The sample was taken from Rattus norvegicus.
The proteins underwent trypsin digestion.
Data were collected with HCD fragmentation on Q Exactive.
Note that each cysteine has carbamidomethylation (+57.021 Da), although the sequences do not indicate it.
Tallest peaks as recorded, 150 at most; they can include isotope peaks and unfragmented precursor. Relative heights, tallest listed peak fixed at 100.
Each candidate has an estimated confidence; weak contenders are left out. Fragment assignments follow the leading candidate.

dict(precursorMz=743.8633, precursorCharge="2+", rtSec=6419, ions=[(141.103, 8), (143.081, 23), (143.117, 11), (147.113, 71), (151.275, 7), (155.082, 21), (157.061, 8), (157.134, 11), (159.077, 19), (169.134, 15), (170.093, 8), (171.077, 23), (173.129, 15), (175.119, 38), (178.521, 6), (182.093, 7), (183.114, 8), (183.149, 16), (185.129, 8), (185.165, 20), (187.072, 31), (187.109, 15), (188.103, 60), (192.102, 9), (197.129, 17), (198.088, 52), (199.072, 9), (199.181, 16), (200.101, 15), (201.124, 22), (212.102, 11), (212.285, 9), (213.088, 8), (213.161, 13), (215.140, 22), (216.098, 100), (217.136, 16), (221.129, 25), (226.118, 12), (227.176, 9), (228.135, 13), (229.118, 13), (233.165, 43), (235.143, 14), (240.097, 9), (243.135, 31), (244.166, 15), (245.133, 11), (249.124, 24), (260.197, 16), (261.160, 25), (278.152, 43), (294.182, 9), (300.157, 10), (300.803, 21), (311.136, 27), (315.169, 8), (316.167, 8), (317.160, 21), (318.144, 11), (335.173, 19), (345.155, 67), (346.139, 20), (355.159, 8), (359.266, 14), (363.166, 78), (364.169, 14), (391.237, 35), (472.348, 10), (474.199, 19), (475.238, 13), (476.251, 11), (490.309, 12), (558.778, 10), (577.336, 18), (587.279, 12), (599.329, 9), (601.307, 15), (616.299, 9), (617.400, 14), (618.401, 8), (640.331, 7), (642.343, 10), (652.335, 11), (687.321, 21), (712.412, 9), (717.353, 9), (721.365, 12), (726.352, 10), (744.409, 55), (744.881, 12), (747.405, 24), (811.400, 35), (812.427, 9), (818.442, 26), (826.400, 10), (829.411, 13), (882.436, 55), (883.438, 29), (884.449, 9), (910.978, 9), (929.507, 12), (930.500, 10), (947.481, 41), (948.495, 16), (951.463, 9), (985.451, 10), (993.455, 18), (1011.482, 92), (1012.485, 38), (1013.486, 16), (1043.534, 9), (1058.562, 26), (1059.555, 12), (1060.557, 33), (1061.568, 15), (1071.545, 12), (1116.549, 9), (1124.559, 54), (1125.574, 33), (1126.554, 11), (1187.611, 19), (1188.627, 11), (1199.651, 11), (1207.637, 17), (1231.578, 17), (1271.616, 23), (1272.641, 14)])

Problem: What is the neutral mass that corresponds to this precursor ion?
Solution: Using (m/z − 1.00728) × 2, the mass is 1485.712 Da.

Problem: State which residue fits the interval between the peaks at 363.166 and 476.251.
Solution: Difference 113.085, in line with leucine or isoleucine (L/I) (residue mass 113.084).

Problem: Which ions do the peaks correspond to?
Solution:
ion	m/z
y1	147.113
y2	278.152
y3	391.237
y4	490.309
y5	577.336
y7	811.400
y8	882.436
y9	1011.482
y10	1124.559
y11	1271.616
b2	216.098
b3	363.166
b4	476.251
y7-CH4SO	747.405
y8-CH4SO	818.442
y9-CH4SO	947.481
y9-H2O	993.455
y11-CH4SO	1207.637
b2-H2O	198.088
b2-NH3	199.072
b3-H2O	345.155
b3-NH3	346.139
b5-H2O	587.279
a2	188.103
a3	335.173
int(AS)	159.077
int(VI-CO)	185.165
int(SV)	187.109
int(VI)	213.161
int(LE-CO)	215.140
int(IM-CO)	217.136
int(TF-CO)	221.129
int(FL-CO)	233.165
int(LE)	243.135
int(IM)	245.133
int(TF)	249.124
int(FL)	261.160
b3 iso1	364.169
y8 iso1	883.438
y8 iso2	884.449
y9 iso1	1012.485
y9 iso2	1013.486

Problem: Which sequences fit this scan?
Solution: NTFLEASM[+15.9949]SVIMK
Match probability: 0.90

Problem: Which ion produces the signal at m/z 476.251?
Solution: The peak at m/z 476.251 belongs to b4, i.e. the first 4 residues (NTFL), charge 1+.